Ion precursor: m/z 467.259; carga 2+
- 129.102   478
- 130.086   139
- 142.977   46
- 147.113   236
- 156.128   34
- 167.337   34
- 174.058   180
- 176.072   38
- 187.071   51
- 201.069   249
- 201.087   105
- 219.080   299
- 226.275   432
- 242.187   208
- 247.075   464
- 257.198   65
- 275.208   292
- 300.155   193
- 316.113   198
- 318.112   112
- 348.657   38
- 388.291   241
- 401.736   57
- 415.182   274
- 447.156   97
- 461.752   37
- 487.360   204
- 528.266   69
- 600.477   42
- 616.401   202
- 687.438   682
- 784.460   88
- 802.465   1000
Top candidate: MDAEVLKK, probability 99%
Calculated monoisotopic mass: 932.5001 Da
Bond coverage: 7 of 7
Protein's organism: Chlamydomonas reinhardtii
Measured neutral mass: 932.503 Da
Matched peaks:
- 147.113: y1
- 275.208: y2
- 388.291: y3
- 487.360: y4
- 616.401: y5
- 687.438: y6
- 802.465: y7
- 401.736: y7^2+
- 247.075: b2
- 318.112: b3
- 447.156: b4
- 129.102: y1-18
- 130.086: y1-17
- 257.198: y2-18
- 784.460: y7-18
- 219.080: a2
- 187.071: int. DA
- 201.087: int. AE
- 242.187: int. LK
- 300.155: int. AEV
- 316.113: int. DAE
- 415.182: int. DAEV

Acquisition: Species listed for the study: Synechocystis sp. PCC 6803 and Chlamydomonas reinhardtii. Sample details: extract: co-immunoprecipitation eluate, in-gel trypsin digest. The digestion used trypsin. Fragmented using HCD.